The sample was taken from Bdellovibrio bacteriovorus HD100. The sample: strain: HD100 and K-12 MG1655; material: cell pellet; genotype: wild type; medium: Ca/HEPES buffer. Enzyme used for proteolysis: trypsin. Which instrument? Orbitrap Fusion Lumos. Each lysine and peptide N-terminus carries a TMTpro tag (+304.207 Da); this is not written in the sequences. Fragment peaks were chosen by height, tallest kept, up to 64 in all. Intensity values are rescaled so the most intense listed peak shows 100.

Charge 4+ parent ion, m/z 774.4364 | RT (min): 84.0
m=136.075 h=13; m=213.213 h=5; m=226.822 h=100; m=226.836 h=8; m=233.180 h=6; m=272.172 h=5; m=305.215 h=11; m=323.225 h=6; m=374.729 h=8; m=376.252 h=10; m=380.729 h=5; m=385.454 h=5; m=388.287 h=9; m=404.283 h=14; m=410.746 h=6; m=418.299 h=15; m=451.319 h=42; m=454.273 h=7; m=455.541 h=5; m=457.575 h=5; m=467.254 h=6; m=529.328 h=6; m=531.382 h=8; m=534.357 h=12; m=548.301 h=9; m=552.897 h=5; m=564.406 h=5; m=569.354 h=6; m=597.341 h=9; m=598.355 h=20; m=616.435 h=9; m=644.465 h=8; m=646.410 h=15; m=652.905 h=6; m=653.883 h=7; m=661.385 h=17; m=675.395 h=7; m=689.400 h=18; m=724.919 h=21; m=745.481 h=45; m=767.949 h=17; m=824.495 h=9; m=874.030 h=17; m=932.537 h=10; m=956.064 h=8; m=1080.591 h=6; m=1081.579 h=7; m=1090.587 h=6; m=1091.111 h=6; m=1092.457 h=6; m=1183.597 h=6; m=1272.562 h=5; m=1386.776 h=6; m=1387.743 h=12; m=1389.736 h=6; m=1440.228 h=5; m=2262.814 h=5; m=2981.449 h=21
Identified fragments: y1 +K 451.32 | y2 +M(+15.99) 598.36 | b1 +I 418.30 | b2 +L 531.38 | b3 +D 646.41 | b6^2+ +PEK 652.91 | b8^2+ +TE 767.95 | b9^2+ +I 824.50 | b10^2+ +V 874.03 | y2-CH4SO 534.36 | b14-NH3^2+ 1091.11 | immonium Y 136.08 | whole tag 305.22
Proposed sequence: ILDPEKTEIVYNSSWIM(+15.99)K (firm, 99%)
Modifications: oxidation on M17; Theoretical neutral mass: 3093.7242 Da; Precursor error: -2.5 ppm; Intensity explained: 28%; Backbone bonds with an ion: 9 of 17; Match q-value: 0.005; Protein: Tyrosine--tRNA ligase (tyrS, Q6MNQ2); Taxon: Bdellovibrio bacteriovorus; Neutral mass: 3093.716 Da